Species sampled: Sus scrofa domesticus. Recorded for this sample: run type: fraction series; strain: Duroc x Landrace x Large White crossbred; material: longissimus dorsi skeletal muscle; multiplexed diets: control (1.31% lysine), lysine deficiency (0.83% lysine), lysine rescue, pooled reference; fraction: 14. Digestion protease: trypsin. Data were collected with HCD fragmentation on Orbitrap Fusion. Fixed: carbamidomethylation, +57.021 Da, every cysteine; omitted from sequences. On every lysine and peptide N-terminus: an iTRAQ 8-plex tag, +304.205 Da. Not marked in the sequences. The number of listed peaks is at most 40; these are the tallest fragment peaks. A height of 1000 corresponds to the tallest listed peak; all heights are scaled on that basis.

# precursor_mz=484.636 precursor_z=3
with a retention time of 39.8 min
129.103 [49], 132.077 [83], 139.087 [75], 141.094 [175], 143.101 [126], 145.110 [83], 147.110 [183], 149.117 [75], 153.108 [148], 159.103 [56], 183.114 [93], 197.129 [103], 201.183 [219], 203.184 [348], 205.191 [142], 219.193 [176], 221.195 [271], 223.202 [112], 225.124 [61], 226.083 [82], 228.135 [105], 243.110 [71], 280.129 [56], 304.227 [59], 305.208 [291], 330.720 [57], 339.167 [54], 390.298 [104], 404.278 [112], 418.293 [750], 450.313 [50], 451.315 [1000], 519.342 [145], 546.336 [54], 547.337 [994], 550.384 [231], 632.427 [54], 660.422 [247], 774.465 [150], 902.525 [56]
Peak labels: y1 +K at 451.315, y2 +V at 550.384, b1 +L at 418.293, b2 +E at 547.337, b3 +L at 660.422, b4 +N at 774.465, b5 +Q at 902.525, a1 at 390.298, a2 at 519.342, a3 at 632.427, internal-LN at 228.135, internal-NQ at 243.110, intact tag at 305.208
Interpretation: LELNQVK, 99%
Modifications: only the fixed ones
Cleavages seen: 6 of 6
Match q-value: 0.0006
Observed mass: 1450.886 Da
Termini: one end was not made by the enzyme
Residues the ladder does not order: none